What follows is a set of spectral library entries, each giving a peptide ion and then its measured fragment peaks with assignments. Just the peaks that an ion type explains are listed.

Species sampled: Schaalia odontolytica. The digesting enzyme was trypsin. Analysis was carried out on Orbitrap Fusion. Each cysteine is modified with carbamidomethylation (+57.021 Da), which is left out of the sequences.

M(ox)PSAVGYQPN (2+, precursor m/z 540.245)
133.0608 <19.81> <y1>
136.0751 <19.23> <imm. Y>
159.0756 <10.51> <int SA>
213.0858 <12.01> <y2-NH3>
230.1132 <100.00> <y2>
245.0948 <8.72> <b2>
292.1281 <2.41> <int YQ>
304.1305 <2.52> <a3>
385.1533 <4.50> <b4-H2O>
403.1641 <3.17> <b4>
438.2374 <2.39> <b5-CH4SO>
474.2398 <5.08> <a5>
502.2308 <11.14> <b5>
559.2557 <17.57> <b6>
722.3200 <12.19> <b7>
786.3777 <11.44> <b8-CH4SO>
850.3687 <5.40> <b8>
Estimated confidence: 99%